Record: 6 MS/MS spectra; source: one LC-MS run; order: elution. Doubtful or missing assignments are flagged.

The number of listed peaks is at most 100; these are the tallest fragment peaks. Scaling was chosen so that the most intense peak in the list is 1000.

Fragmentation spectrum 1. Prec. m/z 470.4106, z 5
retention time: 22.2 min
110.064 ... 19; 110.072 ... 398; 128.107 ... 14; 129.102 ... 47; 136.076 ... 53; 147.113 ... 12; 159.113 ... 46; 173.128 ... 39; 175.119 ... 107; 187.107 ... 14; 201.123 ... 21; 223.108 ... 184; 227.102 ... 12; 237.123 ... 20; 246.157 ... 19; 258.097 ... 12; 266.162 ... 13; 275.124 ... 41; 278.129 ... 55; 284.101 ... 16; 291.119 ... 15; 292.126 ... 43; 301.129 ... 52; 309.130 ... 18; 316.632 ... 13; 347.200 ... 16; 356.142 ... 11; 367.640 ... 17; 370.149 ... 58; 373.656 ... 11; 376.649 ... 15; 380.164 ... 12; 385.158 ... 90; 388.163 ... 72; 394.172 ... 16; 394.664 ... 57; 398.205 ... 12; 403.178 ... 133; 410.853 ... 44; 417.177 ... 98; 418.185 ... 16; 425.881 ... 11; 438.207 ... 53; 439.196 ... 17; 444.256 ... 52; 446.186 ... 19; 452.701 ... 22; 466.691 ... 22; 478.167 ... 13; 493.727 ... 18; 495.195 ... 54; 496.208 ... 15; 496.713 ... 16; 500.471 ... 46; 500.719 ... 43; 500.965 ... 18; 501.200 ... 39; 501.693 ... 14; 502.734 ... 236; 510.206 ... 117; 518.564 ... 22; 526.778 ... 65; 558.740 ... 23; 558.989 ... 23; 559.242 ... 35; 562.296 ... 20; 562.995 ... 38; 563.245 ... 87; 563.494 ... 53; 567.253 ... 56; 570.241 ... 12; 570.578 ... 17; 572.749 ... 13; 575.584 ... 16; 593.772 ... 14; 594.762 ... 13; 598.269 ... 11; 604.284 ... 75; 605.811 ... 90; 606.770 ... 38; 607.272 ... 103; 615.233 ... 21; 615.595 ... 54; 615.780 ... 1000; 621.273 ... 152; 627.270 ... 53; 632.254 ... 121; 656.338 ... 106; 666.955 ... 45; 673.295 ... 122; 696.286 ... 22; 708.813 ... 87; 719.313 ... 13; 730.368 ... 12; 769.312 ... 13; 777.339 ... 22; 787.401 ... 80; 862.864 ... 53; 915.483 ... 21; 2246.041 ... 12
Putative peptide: VSYHHGNHADPEERDC[Carbamidomethyl]PTAR
Assignment confidence: very strong, 99%
Precursor error: +0.8 ppm | Bonds covered: 17 of 19 | Protein: Peroxisomal sarcosine oxidase (PIPOX, Q9P0Z9) | Protein's organism: Homo sapiens | Measured neutral mass: 2347.017 Da
Assignments: imm(H) at 110.072 | imm(Y) at 136.076 | a2 at 159.113 | y1 at 175.119 | b2 at 187.107 | internal PE at 227.102 | y2 at 246.157 | internal HH at 275.124 | internal YH at 301.129 | internal HGN at 309.130 | y3 at 347.200 | internal PEE at 356.142 | internal SYH-H2O at 370.149 | internal GNHA at 380.164 | internal SYH at 388.163 | y10+++ at 410.853 | y7++ at 438.207 | y4 at 444.256 | internal HHGN at 446.186 | y8-H2O++ at 493.727 | y8++ at 502.734 | y13+++ at 518.564 | y9-NH3++ at 558.740 | y9++ at 567.253 | y15+++ at 575.584 | y5 at 604.284 | y10-H2O++ at 606.770 | y10-NH3++ at 607.272 | y10++ at 615.780 | y16+++ at 621.273 | internal PEERD at 627.270 | y17+++ at 666.955 | y11++ at 673.295 | y12++ at 708.813 | y6 at 719.313 | y13++ at 777.339 | y15++ at 862.864

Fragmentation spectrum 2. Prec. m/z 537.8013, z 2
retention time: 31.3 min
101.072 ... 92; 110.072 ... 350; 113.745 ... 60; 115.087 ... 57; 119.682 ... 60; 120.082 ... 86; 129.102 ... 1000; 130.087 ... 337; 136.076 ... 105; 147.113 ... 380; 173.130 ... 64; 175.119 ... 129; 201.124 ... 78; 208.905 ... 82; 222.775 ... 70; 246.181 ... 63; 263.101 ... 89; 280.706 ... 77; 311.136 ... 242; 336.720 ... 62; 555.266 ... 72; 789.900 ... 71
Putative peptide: unidentified
Measured neutral mass: 1073.588 Da

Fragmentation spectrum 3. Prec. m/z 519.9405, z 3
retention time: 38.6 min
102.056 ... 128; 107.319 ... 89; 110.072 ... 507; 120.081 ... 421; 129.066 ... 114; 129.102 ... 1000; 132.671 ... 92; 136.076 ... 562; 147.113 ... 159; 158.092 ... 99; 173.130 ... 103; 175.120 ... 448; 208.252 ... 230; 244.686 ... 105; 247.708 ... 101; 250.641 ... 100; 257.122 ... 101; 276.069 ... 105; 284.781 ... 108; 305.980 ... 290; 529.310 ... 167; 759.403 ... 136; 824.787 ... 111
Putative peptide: no reliable match
Measured neutral mass: 1556.800 Da

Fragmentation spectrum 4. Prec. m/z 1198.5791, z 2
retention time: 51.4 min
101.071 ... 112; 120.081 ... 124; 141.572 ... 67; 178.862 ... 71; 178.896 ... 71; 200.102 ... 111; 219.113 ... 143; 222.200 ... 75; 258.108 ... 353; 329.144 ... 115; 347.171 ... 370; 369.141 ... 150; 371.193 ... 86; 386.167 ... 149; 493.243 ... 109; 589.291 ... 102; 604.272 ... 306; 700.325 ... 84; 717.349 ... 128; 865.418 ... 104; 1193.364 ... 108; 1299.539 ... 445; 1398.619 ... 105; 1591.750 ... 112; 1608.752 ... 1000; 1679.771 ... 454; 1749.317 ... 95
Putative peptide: FAQEQIAPLVSTMDENSKMEK
Assignment confidence: strong, 90%
Precursor error: +1.5 ppm | Bonds covered: 8 of 20 | Protein: Short/branched chain specific acyl-CoA dehydrogenase, mitochondrial (ACADSB, P45954) | Protein's organism: Homo sapiens | Measured neutral mass: 2395.144 Da
Assignments: imm(Q) at 101.071 | imm(F) at 120.081 | internal AQ at 200.102 | b2 at 219.113 | internal QE at 258.108 | internal AQE at 329.144 | b3 at 347.171 | internal EQI at 371.193 | internal QEQ at 386.167 | b5 at 604.272 | b6-NH3 at 700.325 | b6 at 717.349 | y7 at 865.418 | y11 at 1299.539 | y12 at 1398.619 | y14-NH3 at 1591.750 | y14 at 1608.752 | y15 at 1679.771

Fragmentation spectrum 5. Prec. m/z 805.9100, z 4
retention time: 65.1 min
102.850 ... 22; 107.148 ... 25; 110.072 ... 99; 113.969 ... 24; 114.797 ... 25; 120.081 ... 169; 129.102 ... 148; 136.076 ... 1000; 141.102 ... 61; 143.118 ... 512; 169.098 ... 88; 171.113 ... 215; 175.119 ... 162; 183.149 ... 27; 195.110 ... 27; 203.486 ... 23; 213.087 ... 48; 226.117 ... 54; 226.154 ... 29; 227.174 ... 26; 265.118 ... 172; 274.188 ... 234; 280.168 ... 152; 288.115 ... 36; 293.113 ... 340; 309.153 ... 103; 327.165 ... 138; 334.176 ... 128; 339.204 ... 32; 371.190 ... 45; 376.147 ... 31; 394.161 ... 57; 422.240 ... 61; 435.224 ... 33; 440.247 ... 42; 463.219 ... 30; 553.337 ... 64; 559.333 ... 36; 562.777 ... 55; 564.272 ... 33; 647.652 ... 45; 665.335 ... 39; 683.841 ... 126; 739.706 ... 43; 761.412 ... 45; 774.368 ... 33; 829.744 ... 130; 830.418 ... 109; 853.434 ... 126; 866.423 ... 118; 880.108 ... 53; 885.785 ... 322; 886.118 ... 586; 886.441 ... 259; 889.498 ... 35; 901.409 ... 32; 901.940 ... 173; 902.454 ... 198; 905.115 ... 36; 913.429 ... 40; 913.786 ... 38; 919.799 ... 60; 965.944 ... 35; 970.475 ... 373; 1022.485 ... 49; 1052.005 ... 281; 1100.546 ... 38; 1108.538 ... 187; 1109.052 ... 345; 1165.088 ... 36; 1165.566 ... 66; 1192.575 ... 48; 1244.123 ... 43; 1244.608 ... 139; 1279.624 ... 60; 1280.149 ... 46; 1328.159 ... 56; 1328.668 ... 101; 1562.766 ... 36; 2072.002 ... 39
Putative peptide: not identified
Measured neutral mass: 3219.611 Da

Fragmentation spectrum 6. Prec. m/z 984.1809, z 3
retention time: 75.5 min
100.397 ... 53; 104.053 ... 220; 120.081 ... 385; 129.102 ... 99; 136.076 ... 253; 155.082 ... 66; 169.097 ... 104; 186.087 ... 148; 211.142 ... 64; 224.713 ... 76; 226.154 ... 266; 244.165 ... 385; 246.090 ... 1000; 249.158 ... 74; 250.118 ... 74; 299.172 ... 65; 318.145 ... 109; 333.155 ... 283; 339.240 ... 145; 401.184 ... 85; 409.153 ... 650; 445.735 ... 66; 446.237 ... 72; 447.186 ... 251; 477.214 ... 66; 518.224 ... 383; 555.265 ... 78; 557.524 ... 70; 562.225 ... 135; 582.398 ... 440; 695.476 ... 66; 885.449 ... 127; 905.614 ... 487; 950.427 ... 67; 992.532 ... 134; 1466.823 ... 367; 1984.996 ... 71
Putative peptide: MNYIGQFLPGYEAPAFMDPLLPKLPK
Assignment confidence: strong, 90%
Precursor error: +1.2 ppm | Bonds covered: 8 of 25 | Protein: 4-hydroxyphenylpyruvate dioxygenase (HPD, P32754) | Protein's organism: Homo sapiens | Measured neutral mass: 2949.521 Da
Assignments: imm(M) at 104.053 | imm(F) at 120.081 | y1-H2O at 129.102 | imm(Y) at 136.076 | internal PG at 155.082 | internal AP at 169.097 | internal GQ at 186.087 | internal LP at 211.142 | y2-H2O at 226.154 | y2 at 244.165 | b2 at 246.090 | internal IGQ at 299.172 | internal PGY at 318.145 | internal GQF at 333.155 | y3-H2O at 339.240 | b3 at 409.153 | internal IGQF at 446.237 | internal PGYE at 447.186 | internal PGYEA at 518.224 | b5-NH3 at 562.225 | y5 at 582.398 | y6 at 695.476 | y8 at 905.614 | y18++ at 992.532 | y13 at 1466.823

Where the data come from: Organism: Homo sapiens. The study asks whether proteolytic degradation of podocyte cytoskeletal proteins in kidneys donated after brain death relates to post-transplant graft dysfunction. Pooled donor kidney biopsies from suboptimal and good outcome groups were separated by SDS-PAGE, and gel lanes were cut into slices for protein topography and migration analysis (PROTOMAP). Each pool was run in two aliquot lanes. Sample conditions: run type: fraction series; material: kidney cortex biopsy, pooled; fraction: gel slice 15. Cleaved with trypsin. Mass spectrometer: Q Exactive HF.